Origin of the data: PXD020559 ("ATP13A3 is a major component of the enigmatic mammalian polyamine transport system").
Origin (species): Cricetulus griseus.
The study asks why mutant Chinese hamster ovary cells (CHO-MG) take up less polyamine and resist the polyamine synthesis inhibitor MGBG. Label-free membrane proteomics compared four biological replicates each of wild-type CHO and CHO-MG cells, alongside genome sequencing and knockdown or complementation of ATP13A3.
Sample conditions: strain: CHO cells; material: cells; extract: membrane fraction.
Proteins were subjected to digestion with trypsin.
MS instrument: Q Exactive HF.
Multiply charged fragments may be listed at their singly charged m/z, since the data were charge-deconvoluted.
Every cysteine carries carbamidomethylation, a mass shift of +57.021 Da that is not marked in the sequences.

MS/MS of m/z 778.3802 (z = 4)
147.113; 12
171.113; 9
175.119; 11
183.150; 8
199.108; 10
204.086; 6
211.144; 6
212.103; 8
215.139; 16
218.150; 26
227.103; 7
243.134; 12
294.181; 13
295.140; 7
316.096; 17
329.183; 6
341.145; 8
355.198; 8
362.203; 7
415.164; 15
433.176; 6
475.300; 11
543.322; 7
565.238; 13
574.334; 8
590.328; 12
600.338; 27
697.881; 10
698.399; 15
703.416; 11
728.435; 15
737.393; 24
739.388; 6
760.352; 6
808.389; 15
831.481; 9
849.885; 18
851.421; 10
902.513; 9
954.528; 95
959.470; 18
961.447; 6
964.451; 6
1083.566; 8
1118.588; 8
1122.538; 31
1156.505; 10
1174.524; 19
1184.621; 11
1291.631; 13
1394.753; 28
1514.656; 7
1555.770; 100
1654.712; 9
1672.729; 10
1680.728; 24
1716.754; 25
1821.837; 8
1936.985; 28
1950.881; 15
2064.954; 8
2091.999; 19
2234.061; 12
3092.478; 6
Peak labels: y1 +K 147.113, y2 +A 218.150, y6 600.338, y7 +K 728.435, y9 +PE 954.528, y10 +E 1083.566, y11 +T 1184.621, y13 +PL 1394.753, y13 2+ 697.881, y18 1936.985, b2 +TP 199.108, b5 +NHD 565.238, b11 1174.524, b14 +PNE 1514.656, b16 +TT 1716.754, y3-H2O 329.183, b3-H2O 295.140, b11-H2O 1156.505, b16-H2O 2+ 849.885, a2 171.113, PL-CO internal 183.150, PL internal 211.144, PN internal 212.103, LT internal 215.139, EP internal 227.103, EPN internal 341.145, PEK internal 355.198
Plausible peptides:
  TPNHDGGKHTEPNETTPLTEPEKGPVEAK (90%)
Molecular formula: C132H208N38O49
Calculated monoisotopic mass: 3109.4952 Da
Share of listed intensity explained: 46%
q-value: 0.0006
Protein: Neural cell adhesion molecule 1 (Ncam1, A0A9J7JFY5)
Residues: 790-818
Taxon: Cricetulus griseus
Measured neutral mass: 3109.492 Da
Order not fixed by the main ion series: T1-P2, N3-D5, G6-E11, P12-E14, P17-L18, P21-E22, G24-E27